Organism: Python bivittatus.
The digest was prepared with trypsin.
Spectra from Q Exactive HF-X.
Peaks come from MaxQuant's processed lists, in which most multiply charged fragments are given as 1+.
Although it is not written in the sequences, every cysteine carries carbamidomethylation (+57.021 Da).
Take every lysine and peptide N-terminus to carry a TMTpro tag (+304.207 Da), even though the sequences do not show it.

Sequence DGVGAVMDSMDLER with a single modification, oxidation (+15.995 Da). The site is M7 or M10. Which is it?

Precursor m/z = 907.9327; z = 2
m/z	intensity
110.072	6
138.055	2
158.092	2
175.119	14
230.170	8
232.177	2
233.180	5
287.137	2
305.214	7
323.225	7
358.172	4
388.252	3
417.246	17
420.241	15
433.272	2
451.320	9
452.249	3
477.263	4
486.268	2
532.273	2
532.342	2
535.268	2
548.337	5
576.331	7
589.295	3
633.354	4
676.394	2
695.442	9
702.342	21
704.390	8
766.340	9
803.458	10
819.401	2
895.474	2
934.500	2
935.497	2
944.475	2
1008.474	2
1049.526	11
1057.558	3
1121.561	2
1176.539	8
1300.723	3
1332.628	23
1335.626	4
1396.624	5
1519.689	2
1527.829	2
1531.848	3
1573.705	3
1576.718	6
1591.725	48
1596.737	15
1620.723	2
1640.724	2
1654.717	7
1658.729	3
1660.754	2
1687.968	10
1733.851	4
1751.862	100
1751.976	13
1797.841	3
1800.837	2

With the modification at M10, the peptide reads DGVGAVMDSM[Oxidation]DLER. Fits M10, not M7: y6 at 766.340, b7 at 934.500 and b8 at 1049.526.

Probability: 99%
Fragment assignments:
m/z 158.092: y1-NH3
m/z 175.119: y1
m/z 287.137: y2-NH3
m/z 305.214: tag ion
m/z 417.246: y3
m/z 420.241: b1
m/z 477.263: b2
m/z 532.273: y4
m/z 548.337: a3
m/z 576.331: b3
m/z 633.354: b4
m/z 676.394: a5
m/z 702.342: y6-CH4SO
m/z 704.390: b5
m/z 766.340: y6
m/z 803.458: b6
m/z 934.500: b7
m/z 1049.526: b8